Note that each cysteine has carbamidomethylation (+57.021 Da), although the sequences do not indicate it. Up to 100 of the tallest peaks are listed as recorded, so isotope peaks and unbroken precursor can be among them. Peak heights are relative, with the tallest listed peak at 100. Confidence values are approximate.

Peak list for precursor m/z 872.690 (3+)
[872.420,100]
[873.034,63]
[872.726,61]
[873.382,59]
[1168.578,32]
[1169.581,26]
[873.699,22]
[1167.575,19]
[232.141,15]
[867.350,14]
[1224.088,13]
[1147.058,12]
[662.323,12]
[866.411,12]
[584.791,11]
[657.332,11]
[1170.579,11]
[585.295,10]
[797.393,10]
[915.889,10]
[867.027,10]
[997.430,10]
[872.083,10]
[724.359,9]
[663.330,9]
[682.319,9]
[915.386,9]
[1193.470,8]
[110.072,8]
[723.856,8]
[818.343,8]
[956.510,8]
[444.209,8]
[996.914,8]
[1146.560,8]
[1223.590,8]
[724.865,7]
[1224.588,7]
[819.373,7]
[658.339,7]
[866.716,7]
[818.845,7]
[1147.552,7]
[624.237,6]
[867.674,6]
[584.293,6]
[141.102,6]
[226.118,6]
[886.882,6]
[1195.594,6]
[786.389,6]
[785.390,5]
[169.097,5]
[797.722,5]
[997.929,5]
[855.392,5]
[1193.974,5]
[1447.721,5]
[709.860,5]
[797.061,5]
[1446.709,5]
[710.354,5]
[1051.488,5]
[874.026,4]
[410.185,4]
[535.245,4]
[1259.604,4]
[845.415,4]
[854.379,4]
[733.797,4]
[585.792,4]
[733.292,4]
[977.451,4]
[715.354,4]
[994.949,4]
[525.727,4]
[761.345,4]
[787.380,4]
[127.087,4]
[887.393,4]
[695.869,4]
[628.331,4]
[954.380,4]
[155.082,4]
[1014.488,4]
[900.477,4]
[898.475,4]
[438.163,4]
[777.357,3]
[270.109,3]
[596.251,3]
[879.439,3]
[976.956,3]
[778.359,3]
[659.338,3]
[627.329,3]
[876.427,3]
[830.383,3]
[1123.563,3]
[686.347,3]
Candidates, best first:
- (-17.03)-QPDNWYGHGLGGGEDCAHFTSDGR - 0.99
Bond coverage: 11 of 23 | Protein match: C-type lectin domain family 10 member A (Clec10a, P49301) | Species: Rattus norvegicus
What each peak is:
110.072	immonium H
232.141	y2
410.185	y7²⁺
438.163	b4
525.727	y9²⁺
535.245	y5
596.251	b11-NH3²⁺
624.237	b5
682.319	y6
733.292	y14²⁺
733.797	y14²⁺ 13C
818.343	y16²⁺
818.845	y16²⁺ 13C
819.373	y7
867.027	precursor-NH3³⁺
886.882	y17²⁺
915.386	y18²⁺
915.889	y18²⁺ 13C
996.914	y19²⁺

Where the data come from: The specimen is from Rattus norvegicus. Recorded for this sample: material: decellularized polycaprolactone fiber reinforced biotube. The proteins underwent trypsin digestion. Run on Orbitrap Fusion, fragmented with HCD.